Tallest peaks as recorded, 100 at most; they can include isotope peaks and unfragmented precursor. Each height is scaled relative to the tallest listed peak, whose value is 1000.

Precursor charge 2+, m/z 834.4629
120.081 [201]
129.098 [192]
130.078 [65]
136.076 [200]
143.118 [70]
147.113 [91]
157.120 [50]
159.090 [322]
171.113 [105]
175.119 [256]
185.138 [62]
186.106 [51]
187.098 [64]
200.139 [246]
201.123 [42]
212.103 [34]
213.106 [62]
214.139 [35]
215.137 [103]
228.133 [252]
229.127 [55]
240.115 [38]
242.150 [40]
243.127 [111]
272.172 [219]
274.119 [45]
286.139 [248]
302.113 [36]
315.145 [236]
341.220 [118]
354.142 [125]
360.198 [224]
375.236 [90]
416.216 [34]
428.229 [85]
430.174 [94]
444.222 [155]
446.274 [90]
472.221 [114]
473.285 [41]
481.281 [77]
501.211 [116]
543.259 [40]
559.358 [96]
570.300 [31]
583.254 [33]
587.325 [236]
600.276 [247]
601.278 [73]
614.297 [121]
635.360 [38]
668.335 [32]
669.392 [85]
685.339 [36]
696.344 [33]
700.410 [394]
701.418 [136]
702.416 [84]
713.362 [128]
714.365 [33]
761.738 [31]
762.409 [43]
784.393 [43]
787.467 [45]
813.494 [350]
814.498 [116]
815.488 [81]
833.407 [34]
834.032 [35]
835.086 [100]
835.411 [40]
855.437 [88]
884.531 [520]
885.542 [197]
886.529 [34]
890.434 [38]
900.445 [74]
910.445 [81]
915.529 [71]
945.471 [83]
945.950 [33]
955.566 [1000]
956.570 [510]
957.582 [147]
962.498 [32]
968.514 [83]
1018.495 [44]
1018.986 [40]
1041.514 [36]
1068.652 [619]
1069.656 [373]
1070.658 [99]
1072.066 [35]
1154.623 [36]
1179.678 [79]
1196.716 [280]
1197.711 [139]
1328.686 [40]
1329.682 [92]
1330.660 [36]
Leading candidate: VADWQIAAILNIGQR
Match confidence: 99%
Modified residues: none
Formula: C75H122N22O21
Calculated mass: 1666.9155 Da
Error: -2.5 ppm
Protein match: NADH-quinone oxidoreductase subunit G (nuoG, Q8XCX2)
Measured neutral mass: 1666.911 Da
Residues the ladder does not order: V1-A2, G13-Q14
Labelled peaks: 955.566 is y9+, 1068.652 is y10+, 884.531 is y8+, 956.570 is y9+ 13C, 700.410 is y6+, 1069.656 is y10+ 13C, 813.494 is y7+, 159.090 is immonium W, 1196.716 is y11+, 175.119 is y1+, 228.133 is LN internal, 286.139 is b3+, 600.276 is b5+, 200.139 is LN-CO internal, 315.145 is WQ internal, 587.325 is y5+, 360.198 is y3+, 444.222 is a4+, 957.582 is y9+ 13C2, 1197.711 is y11+ 13C, 701.418 is y6+ 13C, 713.362 is b6+, 341.220 is ILN internal, 814.498 is y7+ 13C, 501.211 is ADWQ internal, 472.221 is b4+, 171.113 is b2+, 1070.658 is y10+ 13C2, 430.174 is DWQ internal, 855.437 is b8+, 428.229 is WQI internal, 702.416 is y6+ 13C2, 968.514 is b9+, 1179.678 is y11-NH3+, 601.278 is b5+ 13C, 143.118 is a2+, 274.119 is DW-CO internal, 784.393 is b7+, 473.285 is y4+, 242.150 is QI internal, 543.259 is DWQI internal, 302.113 is DW internal, 714.365 is b6+ 13C, 583.254 is b5-NH3+, 570.300 is y5-NH3+

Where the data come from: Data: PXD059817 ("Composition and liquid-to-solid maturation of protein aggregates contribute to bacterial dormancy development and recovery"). Species of origin: Escherichia coli. Cells lysed by homogenizer and sonication; aggregate pellet washed with Triton X-100/deoxycholate, solubilized in 8 M urea, reduced, alkylated, trypsin digested, C18 cleaned; nano-LC C18 reverse phase, Q Exactive HF positive mode DDA top 10. Sample details: material: cells; extract: insoluble protein aggregates (detergent-washed pellet). The digestion used trypsin. Spectra from Q Exactive HF.